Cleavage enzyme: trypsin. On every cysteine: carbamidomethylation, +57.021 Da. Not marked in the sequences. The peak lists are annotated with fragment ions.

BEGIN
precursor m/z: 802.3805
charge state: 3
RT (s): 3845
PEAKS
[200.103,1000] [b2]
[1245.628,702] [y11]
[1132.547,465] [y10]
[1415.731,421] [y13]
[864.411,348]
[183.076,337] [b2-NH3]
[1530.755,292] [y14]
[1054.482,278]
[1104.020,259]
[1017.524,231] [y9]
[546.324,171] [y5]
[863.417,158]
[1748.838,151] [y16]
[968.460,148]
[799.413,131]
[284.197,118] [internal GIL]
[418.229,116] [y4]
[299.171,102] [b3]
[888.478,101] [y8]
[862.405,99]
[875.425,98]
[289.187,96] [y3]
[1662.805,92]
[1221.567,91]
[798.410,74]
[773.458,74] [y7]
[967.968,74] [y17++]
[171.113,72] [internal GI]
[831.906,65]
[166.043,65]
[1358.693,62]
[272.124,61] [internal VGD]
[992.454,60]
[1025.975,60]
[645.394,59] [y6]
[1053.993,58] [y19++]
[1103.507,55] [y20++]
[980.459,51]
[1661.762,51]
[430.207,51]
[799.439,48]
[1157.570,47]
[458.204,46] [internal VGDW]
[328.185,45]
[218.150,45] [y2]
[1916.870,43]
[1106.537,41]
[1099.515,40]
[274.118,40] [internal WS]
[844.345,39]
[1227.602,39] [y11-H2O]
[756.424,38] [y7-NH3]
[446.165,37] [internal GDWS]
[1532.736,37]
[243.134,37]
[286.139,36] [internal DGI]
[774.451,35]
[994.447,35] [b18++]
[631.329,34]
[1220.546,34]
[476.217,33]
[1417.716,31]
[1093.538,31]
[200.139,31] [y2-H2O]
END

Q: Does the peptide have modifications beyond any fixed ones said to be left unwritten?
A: The answer is no.

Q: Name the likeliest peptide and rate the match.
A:
1. AQVGDWSMDGILDEDQVKEAAK (confidence 99%)